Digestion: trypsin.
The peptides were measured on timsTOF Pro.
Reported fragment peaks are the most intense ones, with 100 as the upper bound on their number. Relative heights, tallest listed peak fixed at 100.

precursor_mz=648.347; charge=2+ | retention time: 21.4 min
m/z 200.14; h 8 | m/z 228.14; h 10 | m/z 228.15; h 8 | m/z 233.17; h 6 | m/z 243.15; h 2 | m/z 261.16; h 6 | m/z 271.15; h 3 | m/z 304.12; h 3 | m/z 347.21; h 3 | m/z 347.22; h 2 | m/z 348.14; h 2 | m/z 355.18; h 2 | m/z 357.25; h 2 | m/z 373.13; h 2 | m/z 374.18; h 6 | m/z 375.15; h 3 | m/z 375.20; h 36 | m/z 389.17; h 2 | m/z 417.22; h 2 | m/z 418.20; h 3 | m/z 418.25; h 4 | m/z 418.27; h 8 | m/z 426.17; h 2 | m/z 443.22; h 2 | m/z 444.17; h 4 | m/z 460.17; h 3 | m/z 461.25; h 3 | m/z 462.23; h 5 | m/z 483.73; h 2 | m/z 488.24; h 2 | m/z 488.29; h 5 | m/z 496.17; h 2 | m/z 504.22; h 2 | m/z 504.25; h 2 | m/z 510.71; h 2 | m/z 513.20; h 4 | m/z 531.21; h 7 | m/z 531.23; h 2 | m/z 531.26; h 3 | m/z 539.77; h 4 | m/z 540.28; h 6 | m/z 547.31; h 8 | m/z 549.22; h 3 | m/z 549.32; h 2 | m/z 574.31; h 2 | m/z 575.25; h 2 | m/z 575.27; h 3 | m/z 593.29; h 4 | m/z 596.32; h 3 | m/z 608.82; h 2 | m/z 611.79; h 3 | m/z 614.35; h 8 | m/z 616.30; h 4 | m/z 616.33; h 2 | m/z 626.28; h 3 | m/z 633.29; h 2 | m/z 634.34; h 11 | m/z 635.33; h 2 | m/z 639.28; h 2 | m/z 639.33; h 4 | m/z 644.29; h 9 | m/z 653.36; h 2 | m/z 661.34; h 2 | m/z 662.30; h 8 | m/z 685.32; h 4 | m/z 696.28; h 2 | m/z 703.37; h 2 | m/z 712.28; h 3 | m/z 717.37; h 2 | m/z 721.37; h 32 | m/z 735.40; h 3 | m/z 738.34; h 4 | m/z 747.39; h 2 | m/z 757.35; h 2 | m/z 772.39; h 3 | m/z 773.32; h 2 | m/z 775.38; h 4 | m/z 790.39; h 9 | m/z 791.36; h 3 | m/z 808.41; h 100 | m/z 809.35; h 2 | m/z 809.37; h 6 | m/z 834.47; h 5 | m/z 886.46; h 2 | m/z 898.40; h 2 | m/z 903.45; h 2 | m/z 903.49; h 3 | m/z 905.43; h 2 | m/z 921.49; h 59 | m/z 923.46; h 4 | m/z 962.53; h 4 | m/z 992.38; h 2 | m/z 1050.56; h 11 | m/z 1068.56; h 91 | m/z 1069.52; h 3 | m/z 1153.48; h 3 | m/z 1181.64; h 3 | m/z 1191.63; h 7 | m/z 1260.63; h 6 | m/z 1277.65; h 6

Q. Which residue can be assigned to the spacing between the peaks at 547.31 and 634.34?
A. The difference is 87.03, which corresponds to serine (S), residue mass 87.03.

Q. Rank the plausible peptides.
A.
  NIFISSSESALK (very high)

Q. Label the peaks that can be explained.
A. 200.14 (a2), 261.16 (int IF), 347.21 (a3), 375.15 (int SESA), 375.20 (b3), 418.27 (y4), 461.25 (y9 2+), 488.29 (b4), 547.31 (y5), 616.33 (y6-H2O), 634.34 (y6), 703.37 (y7-H2O), 721.37 (y7), 790.39 (y8-H2O), 808.41 (y8), 903.49 (y9-H2O), 921.49 (y9), 1050.56 (y10-H2O), 1068.56 (y10), 1181.64 (y11)

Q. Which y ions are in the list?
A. y4, y5, y6, y7, y8, y9, y10 and y11.

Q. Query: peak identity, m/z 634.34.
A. m/z 634.34 is due to y6, that is, the last 6 residues (SESALK), charge 1+.

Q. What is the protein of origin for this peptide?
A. Glutamate dehydrogenase (PBANKA_1026200, A0A509AN28), residues 429 to 440.

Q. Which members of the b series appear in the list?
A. b3 and b4.